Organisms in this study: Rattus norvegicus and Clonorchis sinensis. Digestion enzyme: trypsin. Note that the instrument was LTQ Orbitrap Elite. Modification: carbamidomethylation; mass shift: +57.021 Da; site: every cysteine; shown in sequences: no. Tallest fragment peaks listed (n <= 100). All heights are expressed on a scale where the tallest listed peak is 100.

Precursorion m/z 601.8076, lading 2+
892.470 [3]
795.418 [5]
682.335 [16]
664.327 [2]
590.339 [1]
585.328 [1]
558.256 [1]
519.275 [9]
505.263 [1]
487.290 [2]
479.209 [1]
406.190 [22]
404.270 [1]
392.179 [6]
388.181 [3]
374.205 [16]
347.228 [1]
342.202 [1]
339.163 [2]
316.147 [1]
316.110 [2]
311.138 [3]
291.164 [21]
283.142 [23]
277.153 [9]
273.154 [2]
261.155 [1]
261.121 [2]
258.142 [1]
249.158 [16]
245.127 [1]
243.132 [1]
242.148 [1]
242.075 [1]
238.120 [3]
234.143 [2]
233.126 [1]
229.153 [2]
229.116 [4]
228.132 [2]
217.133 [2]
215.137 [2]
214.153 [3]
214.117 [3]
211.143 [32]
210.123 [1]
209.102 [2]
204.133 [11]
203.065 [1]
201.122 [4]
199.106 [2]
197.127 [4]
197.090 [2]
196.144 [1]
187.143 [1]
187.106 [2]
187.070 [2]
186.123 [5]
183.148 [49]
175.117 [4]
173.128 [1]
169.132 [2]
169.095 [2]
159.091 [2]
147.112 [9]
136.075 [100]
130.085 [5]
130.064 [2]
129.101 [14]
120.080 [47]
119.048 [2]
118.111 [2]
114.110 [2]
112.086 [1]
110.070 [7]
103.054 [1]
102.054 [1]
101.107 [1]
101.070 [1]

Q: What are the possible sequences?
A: YFPIYIDSGK - 99%

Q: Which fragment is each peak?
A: {"101.107": "immonium K", "120.080": "immonium F", "129.101": "y(1)-H2O", "130.085": "y(1)-NH3", "136.075": "immonium Y", "147.112": "y(1)", "183.148": "internal-PI-CO", "186.123": "y(2)-H2O", "187.106": "y(2)-NH3", "201.122": "internal-ID-CO", "203.065": "internal-DS", "204.133": "y(2)", "211.143": "internal-PI", "217.133": "internal-FP-CO", "229.116": "internal-ID", "245.127": "internal-FP", "249.158": "internal-IY-CO", "273.154": "y(3)-H2O", "277.153": "internal-IY", "283.142": "a(2)", "291.164": "y(3)", "311.138": "b(2)", "316.147": "internal-IDS", "374.205": "internal-PIY", "388.181": "y(4)-H2O", "392.179": "internal-YID", "406.190": "y(4)", "479.209": "internal-YIDS", "487.290": "internal-PIYI", "505.263": "internal-IYID", "519.275": "y(5)", "664.327": "y(6)-H2O", "682.335": "y(6)", "795.418": "y(7)", "892.470": "y(8)"}

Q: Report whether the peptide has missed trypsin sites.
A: No site was missed.

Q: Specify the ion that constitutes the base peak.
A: At m/z 136.075 the ion is immonium Y, which denotes the immonium ion of tyrosine.